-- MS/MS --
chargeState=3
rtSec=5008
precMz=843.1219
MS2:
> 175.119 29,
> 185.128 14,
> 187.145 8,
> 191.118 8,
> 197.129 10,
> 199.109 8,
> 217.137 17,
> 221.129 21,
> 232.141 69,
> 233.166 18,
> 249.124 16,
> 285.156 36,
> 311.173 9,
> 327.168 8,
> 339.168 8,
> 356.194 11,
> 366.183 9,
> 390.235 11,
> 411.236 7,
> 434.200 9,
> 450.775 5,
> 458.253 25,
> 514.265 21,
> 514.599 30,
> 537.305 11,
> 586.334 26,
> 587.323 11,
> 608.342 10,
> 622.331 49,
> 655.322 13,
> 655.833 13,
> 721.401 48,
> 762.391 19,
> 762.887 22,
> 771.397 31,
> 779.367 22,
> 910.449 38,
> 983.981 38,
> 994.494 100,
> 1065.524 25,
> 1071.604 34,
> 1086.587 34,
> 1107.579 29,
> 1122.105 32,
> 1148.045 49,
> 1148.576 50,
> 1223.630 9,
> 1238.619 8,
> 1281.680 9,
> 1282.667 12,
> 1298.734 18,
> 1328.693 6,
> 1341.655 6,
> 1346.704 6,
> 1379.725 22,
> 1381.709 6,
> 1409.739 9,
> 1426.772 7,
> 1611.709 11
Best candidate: GNLANVIRYFPTQALNFAFKDK, probability 0.90
Modifications: none
Theoretical neutral mass: 2526.3383 Da
Precursor error: +2.2 ppm
Matched intensity: 15%
Bond coverage: 6 of 21
Precursor neutral mass: 2526.344 Da
Annotation:
* 285.16 = b_3
* 1086.59 = y_18^2+
* 1122.11 = y_19^2+
* 1379.73 = y_12
* 356.19 = b_4
* 537.31 = y_4
* 390.24 = y_3
* 608.34 = y_5
* 339.17 = b_4-17
* 411.24 = b_8-17^2+
Probable co-eluting peptide: TFGQKPVKFQLEDDGEFYMIGSEVGNYLR (4+), giving y_1 175.12, b_2 249.12, y_5 622.33, y_6 721.40, y_9 994.49, y_10 1107.58, y_11 1238.62

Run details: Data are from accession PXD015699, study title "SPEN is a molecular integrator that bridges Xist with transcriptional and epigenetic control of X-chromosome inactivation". Biological source: Mus musculus. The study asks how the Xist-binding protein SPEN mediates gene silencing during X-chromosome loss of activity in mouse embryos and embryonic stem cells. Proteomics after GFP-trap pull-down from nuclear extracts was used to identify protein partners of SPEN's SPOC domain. Sample conditions: material: nuclear extract; extract: GFP-trap immunoprecipitate. Cleavage enzyme: trypsin. Precursors were fragmented using HCD; instrument: Q Exactive HF-X.